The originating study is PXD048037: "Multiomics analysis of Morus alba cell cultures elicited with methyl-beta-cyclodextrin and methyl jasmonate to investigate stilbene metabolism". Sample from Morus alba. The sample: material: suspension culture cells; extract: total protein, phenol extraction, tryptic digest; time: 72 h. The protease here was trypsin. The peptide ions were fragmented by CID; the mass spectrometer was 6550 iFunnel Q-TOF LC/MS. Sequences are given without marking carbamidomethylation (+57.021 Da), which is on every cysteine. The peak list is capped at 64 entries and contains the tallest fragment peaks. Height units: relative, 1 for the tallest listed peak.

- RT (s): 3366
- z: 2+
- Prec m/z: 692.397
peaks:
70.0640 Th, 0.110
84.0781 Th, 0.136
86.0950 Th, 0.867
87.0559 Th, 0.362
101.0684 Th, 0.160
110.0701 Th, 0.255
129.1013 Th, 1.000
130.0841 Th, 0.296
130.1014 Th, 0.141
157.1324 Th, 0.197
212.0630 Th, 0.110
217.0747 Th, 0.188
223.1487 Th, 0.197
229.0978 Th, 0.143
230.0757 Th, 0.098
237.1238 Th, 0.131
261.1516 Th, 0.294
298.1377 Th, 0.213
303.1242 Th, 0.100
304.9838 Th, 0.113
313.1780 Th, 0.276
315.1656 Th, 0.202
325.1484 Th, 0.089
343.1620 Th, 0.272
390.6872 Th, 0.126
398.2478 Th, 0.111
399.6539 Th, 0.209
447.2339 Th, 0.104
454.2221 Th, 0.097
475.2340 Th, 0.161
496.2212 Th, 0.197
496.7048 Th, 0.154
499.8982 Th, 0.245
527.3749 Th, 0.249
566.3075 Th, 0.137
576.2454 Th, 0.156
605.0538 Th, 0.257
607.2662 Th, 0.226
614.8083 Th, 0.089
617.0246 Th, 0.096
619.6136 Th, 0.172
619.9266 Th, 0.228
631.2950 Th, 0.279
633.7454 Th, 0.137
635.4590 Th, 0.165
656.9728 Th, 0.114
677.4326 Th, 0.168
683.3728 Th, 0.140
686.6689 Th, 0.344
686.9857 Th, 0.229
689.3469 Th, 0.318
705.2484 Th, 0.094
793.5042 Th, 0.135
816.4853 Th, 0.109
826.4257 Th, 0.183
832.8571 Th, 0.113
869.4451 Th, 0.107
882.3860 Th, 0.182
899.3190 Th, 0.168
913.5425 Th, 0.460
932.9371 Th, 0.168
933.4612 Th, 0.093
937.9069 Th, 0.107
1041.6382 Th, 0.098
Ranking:
  [Formyl]-SNLKPVTLELGGK [30%]
  S[Formyl]NLKPVTLELGGK [5%]
  other [65%]
Fragment annotation for the first candidate:
mz,ion
70.0640,P immonium
86.0950,L/I immonium
87.0559,N immonium
129.1013,y1-H2O
130.0841,y1-NH3
212.0630,b2-H2O
230.0757,b2
261.1516,y3
315.1656,a3
325.1484,b3-H2O
343.1620,b3
454.2221,b4-NH3
816.4853,y8
913.5425,y9
1041.6382,y10